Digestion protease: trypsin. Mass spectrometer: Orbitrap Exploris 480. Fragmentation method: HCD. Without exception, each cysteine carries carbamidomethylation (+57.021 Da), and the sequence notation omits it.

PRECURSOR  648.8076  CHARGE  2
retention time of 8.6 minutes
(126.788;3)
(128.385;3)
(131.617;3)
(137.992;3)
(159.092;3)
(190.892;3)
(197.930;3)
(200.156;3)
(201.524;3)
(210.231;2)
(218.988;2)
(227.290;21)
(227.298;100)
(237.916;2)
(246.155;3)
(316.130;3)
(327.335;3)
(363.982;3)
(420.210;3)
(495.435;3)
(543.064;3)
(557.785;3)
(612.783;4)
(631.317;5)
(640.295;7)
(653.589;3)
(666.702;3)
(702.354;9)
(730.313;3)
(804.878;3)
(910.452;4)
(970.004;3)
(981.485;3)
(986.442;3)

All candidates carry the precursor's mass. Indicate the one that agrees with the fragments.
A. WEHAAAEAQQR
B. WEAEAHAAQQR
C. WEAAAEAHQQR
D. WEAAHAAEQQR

Option: D; peptide: WEAAHAAEQQR. Count the b and y ions that match: 4 for A, 3 for B, 4 for C and 6 for D.

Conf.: confident, 99%
Fragment matches: 159.092 is immonium W, 316.130 is b(2)+, 420.210 is y(7)++, 631.317 is y(5)+, 640.295 is parent-NH3++, 702.354 is y(6)+, 910.452 is y(8)+, 981.485 is y(9)+